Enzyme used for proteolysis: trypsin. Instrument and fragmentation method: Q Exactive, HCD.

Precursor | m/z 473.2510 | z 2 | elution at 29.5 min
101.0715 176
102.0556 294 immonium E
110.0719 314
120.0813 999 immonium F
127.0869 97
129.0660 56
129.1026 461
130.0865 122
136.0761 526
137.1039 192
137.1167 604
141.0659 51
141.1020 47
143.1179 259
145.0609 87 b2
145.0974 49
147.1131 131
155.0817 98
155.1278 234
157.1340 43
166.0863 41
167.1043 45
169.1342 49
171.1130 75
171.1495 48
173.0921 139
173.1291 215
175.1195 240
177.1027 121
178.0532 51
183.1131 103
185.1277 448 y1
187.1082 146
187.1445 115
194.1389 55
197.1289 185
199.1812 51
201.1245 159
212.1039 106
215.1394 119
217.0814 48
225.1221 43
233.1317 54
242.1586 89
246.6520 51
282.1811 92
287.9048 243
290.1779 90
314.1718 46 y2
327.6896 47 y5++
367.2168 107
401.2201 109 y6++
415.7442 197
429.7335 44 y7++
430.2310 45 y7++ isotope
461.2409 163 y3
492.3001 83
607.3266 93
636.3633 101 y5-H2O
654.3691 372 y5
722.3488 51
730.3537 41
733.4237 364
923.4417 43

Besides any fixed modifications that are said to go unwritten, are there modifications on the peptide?
Modified: yes (a heavy SILAC label on K5 and a heavy SILAC label on R8).

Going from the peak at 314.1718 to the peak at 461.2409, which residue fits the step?
The gap is 147.0691, which matches phenylalanine (F), residue mass 147.0684.

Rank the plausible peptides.
SGFGK(+8.01)FER(+10.01)
Est. probability: 99%